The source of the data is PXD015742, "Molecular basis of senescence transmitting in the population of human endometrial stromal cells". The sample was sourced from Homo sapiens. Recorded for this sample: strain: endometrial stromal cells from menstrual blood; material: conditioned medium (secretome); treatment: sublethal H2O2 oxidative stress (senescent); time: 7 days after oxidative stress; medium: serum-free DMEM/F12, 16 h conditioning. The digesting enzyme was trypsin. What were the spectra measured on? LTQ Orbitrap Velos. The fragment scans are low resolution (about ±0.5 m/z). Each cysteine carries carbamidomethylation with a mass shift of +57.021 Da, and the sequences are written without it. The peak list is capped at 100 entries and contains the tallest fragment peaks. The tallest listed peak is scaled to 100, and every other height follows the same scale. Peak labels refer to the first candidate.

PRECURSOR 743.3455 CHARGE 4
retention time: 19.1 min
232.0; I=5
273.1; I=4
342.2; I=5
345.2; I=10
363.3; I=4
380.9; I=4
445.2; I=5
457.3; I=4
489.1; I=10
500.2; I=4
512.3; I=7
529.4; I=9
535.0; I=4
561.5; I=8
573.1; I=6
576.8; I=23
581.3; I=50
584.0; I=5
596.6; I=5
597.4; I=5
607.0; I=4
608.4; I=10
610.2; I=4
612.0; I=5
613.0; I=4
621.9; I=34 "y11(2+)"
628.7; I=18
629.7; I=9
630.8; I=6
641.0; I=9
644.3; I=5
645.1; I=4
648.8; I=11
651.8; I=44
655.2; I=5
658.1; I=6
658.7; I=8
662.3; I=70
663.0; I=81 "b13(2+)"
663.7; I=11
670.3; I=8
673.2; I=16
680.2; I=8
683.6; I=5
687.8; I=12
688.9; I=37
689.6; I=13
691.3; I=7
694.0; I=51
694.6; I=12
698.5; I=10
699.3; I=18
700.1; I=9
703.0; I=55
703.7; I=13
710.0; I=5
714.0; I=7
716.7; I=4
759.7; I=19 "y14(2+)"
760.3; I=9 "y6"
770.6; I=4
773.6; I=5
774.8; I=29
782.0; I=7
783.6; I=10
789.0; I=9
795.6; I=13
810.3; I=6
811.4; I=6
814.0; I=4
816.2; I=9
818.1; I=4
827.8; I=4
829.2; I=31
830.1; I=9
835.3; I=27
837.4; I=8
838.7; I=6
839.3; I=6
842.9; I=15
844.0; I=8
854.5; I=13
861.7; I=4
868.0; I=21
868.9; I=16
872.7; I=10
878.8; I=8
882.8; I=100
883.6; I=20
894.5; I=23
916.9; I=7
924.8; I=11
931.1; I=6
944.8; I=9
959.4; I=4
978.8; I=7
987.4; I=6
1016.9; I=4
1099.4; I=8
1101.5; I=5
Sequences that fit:
  TPDGGHSSQEIKSETSSNPSSPEICPNK (confidence 0.85)
Formula: C120H192N36O50S; Precursor mass error: +7.4 ppm; Matched intensity: 11%; Source protein: Rap1 GTPase-activating protein 2 (RAP1GAP2, Q684P5); Location: 593-620; Taxon: Homo sapiens; Precursor neutral mass: 2969.353 Da; Order taken from the database: T1-S13, T15-S17, N18-P22, E23-K28